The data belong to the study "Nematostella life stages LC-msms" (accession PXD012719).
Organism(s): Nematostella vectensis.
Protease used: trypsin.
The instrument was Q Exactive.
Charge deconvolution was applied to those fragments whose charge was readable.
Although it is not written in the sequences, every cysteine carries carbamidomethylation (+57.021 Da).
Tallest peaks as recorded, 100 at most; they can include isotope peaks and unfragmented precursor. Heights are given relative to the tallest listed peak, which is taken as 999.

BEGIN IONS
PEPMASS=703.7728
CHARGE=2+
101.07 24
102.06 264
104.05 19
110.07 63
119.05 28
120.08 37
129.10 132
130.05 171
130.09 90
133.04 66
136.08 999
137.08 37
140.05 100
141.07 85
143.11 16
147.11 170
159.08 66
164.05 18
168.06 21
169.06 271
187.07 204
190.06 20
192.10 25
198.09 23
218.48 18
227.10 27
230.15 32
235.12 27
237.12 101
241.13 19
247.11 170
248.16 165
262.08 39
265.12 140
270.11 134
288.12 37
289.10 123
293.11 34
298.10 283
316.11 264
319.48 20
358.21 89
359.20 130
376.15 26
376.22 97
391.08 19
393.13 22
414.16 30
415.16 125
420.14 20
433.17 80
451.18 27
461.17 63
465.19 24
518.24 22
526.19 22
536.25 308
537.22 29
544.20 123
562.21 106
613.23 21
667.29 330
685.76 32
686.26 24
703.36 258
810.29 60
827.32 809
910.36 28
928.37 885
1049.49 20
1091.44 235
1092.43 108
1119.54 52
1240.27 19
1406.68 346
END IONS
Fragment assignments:
ion	m/z
y1	147.11
y2	248.16
y3	376.22
y4	536.25
y5	667.29
y6	827.32
y6(2+)	414.16
y7	928.37
y8	1091.44
b2	187.07
b3	316.11
y1-18	129.10
y1-17	130.09
y2-18	230.15
y3-18	358.21
y3-17	359.20
y4-18	518.24
y6-17	810.29
y7-18	910.36
y8-18(2+)	537.22
b2-18	169.06
b3-18	298.10
b4-18	461.17
b5-18	562.21
a1	102.06
a2	159.08
a3	288.12
int YT-28	237.12
int YT-18	247.11
int TC	262.08
int YT	265.12
int CQ	289.10
int EY	293.11
int TCM	393.13
int MCQ	420.14
int GEYT	451.18
Imm-Q	101.07
Imm-M	104.05
Imm-C(cam)	133.04
Imm-Y	136.08
Imm-Y M+1	137.08
Candidate peptides: {"EGEYTCMCQTK": "near certain"}
Mods: only the fixed ones; Backbone bonds with an ion: 9 of 10; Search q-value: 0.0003; From protein: Kazal-like domain-containing protein (NEMVEDRAFT_v1g205537, A7S1Y8); Location: 482-492; Protein's organism: Nematostella vectensis